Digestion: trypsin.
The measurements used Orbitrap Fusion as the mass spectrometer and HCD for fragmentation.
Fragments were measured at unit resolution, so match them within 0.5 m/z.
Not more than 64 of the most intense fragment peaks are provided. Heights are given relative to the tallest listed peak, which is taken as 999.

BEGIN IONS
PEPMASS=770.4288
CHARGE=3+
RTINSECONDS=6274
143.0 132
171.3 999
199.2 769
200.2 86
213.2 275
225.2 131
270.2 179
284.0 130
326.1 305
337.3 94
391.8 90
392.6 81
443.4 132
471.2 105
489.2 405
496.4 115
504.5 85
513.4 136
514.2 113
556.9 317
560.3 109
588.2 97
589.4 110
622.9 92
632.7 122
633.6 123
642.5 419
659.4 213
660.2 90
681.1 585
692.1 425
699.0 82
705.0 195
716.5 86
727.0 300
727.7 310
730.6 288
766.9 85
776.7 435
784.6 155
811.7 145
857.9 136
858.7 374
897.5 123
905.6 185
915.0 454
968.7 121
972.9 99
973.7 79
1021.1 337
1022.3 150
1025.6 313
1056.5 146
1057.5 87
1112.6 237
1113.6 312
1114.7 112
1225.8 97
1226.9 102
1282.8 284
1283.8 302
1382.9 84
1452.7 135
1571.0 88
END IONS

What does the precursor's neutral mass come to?
With 1.00728 as the proton mass, (m/z − 1.00728) × 3 = 2308.265 Da.

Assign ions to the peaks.
171.3	a2
199.2	b2
270.2	b3
513.4	y10++
556.9	y11++
681.1	y20+++
727.0	y15++
776.7	y16++
784.6	y7
857.9	y17++
897.5	y8
905.6	y18-H2O++
915.0	y18++
968.7	y9
1021.1	y20++
1025.6	y10
1056.5	y21++
1112.6	y11
1225.8	y12
1282.8	y13
1452.7	y15

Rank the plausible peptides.
VVAPDLYVAVGISGAIQHLAGMK
Assignment confidence: 99%